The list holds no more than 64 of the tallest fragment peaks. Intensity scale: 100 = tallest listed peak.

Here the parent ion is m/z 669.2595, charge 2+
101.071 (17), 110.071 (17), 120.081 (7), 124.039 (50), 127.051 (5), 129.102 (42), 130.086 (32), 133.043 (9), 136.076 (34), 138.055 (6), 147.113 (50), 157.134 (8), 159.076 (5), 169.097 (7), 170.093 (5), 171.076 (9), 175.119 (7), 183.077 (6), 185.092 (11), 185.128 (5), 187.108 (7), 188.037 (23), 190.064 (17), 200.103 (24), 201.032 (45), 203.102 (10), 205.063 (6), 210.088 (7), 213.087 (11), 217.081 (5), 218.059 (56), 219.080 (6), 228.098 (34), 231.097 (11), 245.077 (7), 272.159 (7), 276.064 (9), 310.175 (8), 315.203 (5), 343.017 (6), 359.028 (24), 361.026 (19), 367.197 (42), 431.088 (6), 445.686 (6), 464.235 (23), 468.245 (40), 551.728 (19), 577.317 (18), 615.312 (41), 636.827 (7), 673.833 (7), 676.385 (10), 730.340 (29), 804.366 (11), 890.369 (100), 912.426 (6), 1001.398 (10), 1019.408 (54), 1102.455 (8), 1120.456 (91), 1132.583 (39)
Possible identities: {"GC[Carbamidomethyl]TEC[Carbamidomethyl]DFTGYK": 0.99}
Modifications: carbamidomethylation on C2 and carbamidomethylation on C5 | Calculated monoisotopic mass: 1336.5064 Da | Matched intensity: 59% | Backbone bonds with an ion: 9 of 10 | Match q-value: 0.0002 | Precursor neutral mass: 1336.504 Da | Residues the ladder does not order: G1-C2
Peak identities: 120.081 -> Imm-F; 129.102 -> y1-H2O; 130.086 -> y1-NH3; 133.043 -> Imm-C(cam); 136.076 -> Imm-Y; 147.113 -> y1; 159.076 -> int(TG); 190.064 -> a2; 203.102 -> int(TE-CO); 213.087 -> int(TE-H2O); 218.059 -> b2; 231.097 -> int(TE); 276.064 -> int(C[Carbamidomethyl]D); 310.175 -> y2; 367.197 -> y3; 445.686 -> y7^2; 468.245 -> y4; 551.728 -> y9-H2O^2; 615.312 -> y5; 730.340 -> y6; 890.369 -> y7; 1001.398 -> y8-H2O; 1019.408 -> y8; 1102.455 -> y9-H2O; 1120.456 -> y9

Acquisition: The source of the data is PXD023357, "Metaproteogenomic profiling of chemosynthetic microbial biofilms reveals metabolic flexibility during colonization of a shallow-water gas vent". Conditions of this sample: organism: microbial mat metagenome (Epsilon- and Gammaproteobacteria); material: filamentous microbial biofilm; setting: shallow-water marine gas vent, about 3 m depth; extract: total protein, Laemmli buffer and urea, in-gel trypsin digest; method: label-free nanoLC-MS/MS, C18, Q Exactive HF, data-dependent acquisition. The enzyme used for digestion was trypsin.